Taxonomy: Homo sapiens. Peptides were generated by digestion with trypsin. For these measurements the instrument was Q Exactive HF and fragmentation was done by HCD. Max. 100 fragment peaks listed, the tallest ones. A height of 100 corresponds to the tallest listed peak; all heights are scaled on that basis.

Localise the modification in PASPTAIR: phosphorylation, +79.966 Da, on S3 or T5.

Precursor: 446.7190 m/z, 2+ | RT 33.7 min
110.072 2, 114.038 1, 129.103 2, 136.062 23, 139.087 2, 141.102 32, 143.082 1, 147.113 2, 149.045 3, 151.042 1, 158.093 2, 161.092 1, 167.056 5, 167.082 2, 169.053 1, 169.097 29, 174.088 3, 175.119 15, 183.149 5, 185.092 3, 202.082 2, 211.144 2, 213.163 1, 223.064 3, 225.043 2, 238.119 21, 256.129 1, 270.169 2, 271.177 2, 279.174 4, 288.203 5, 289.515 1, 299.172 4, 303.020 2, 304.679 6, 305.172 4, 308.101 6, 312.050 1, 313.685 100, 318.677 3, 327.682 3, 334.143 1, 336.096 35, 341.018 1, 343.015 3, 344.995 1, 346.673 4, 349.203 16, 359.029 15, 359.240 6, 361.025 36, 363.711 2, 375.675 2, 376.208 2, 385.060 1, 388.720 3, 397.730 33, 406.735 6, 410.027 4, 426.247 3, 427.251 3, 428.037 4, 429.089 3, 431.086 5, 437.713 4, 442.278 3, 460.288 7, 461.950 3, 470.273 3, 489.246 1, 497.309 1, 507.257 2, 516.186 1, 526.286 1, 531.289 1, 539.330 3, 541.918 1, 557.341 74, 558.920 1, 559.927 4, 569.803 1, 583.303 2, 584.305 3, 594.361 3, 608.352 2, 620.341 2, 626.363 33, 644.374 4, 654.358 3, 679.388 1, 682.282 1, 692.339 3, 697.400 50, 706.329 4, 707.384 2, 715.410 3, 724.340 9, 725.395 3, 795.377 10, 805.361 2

Position of the modification: S3. Written out: PAS(+79.97)PTAIR. b3 at 336.096, y4 at 460.288 and y5 at 557.341: consistent with S3, not with T5.

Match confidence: 0.99
Peaks accounted for: 141.102 = a2, 158.093 = y1-NH3, 169.097 = b2, 175.119 = y1, 238.119 = b3-H3PO4, 270.169 = y5-H2O^2+, 271.177 = y2-NH3, 279.174 = y5^2+, 288.203 = y2, 308.101 = a3, 313.685 = y6-H3PO4^2+, 336.096 = b3, 349.203 = y7-H3PO4^2+, 359.240 = y3, 397.730 = p-H3PO4^2+, 437.713 = p-H2O^2+, 442.278 = y4-H2O, 460.288 = y4, 507.257 = b6-H3PO4, 516.186 = b5-H2O, 539.330 = y5-H2O, 557.341 = y5, 620.341 = b7-H3PO4, 626.363 = y6-H3PO4, 697.400 = y7-H3PO4, 706.329 = y6-H2O, 724.340 = y6, 795.377 = y7